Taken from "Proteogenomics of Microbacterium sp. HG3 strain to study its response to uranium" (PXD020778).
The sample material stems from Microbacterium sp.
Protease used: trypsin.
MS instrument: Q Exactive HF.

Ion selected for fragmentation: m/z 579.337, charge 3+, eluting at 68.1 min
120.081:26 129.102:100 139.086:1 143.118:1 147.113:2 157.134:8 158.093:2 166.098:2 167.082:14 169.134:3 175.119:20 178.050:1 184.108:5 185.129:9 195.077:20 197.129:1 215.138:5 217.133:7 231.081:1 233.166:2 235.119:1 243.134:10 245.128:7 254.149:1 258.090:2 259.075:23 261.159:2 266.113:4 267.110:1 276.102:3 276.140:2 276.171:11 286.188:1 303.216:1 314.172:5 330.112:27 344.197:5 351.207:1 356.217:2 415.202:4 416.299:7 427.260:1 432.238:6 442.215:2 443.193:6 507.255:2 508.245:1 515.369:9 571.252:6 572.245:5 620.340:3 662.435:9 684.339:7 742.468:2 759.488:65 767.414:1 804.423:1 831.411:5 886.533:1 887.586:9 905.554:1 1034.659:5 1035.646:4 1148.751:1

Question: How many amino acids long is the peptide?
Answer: Its length is 14 residues.

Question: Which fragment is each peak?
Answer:
ion	m/z
imm(F)	120.081
int. AL-CO	157.134
y1-NH3	158.093
y1	175.119
int. AL	185.129
int. LE-CO	215.138
int. PF-CO	217.133
int. LF-CO	233.166
int. LE	243.134
int. PF	245.128
b2-H2O	258.090
b2-NH3	259.075
int. LF	261.159
b2	276.102
int. FK	276.171
y2-NH3	286.188
y2	303.216
int. ALE	314.172
b3-NH3	330.112
int. PFV	344.197
int. LEL	356.217
y3	416.299
b4-H2O	442.215
b4-NH3	443.193
y4	515.369
b5-H2O	571.252
b5-NH3	572.245
y5	662.435
b6-H2O	684.339
y6-NH3	742.468
y6	759.488
b7-H2O	831.411
y7	887.586
y8	1034.659

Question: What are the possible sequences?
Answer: QM(+15.99)ALELFKPFVIKR (near certain, 99%)

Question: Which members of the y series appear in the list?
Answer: y1, y2, y3, y4, y5, y6, y7 and y8.

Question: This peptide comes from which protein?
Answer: DNA-directed RNA polymerase subunit beta' (rpoC, A0A147F9T3, Microbacterium testaceum), residues 446 to 459; number of other genes with the same peptide: 1.